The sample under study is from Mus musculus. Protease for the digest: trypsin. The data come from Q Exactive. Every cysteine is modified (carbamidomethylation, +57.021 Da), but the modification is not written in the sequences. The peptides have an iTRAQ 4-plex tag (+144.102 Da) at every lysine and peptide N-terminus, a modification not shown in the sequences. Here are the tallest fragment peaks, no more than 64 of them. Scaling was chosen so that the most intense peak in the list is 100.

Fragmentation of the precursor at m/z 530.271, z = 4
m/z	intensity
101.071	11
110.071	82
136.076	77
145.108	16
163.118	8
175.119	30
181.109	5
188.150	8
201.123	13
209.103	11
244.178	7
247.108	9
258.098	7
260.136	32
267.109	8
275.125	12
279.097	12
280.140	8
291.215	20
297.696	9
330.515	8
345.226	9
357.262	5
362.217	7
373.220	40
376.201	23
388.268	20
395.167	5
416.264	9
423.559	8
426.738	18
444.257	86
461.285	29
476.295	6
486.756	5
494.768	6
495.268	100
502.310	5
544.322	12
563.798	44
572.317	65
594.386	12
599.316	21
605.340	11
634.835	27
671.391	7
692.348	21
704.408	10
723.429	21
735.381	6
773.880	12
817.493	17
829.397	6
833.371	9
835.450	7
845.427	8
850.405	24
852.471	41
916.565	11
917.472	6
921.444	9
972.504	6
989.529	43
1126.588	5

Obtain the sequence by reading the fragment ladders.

Taking the precursor at m/z 530.271 with its charge of 4+, we get a neutral mass of 2117.055 Da.

Stepping through the y ions from the C-terminus, beginning from water plus a proton (19.018):
y1 175.119: +156.101 = R
y3 594.386: +419.267 = perhaps F + K(+144.10) (order unknown)
y4 723.429: +129.043 = E
y5 852.471: +129.042 = E
y6 989.529: +137.058 = H
y7 1126.588: +137.059 = H
Last y ion to MH+: 991.47 = an unassigned stretch

b ladder from the N-terminus, baseline proton = 1.007:
b1 260.136: +259.129 = D with the terminal +144.10
b2 373.220: +113.084 = L/I
b3 444.257: +71.037 = A
b4 572.317: +128.060 = Q
b5 735.381: +163.064 = Y
b6 850.405: +115.024 = D
b7 921.444: +71.039 = A

Given the precursor mass, the b ion at 921.444 and the y ion at 1126.588 break bonds that are 71.04 apart: A

These singly charged ions give only part of the sequence: DLAQYDAAHHEE<419.267>R. Each L may be isoleucine.

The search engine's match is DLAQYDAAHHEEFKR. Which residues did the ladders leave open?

419.267 = FK[iTRAQ4plex] (calculated 419.265)
Calculated mass 2117.053 Da; observed 2117.055 Da.

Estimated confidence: very high
Fragment ions:
101.071,imm Q
110.071,imm H
136.076,imm Y
145.108,whole tag
175.119,y1
181.109,int. AH-CO
209.103,int. AH
260.136,b1
267.109,int. HE
275.125,int. HH
279.097,int. YD
280.140,int. AAH
297.696,y3^2
330.515,y6^3
345.226,a2
362.217,y4^2
373.220,b2
376.201,y7^3
395.167,int. DAAH
416.264,a3
423.559,y9^3
426.738,y5^2
444.257,b3
486.756,y6-NH3^2
495.268,y6^2
544.322,a4
563.798,y7^2
572.317,b4
594.386,y3
599.316,y8^2
634.835,y9^2
692.348,y10^2
723.429,y4
735.381,b5
773.880,y11^2
829.397,y12-NH3^2
835.450,y5-NH3
850.405,b6
852.471,y5
921.444,b7
972.504,y6-NH3
989.529,y6
1126.588,y7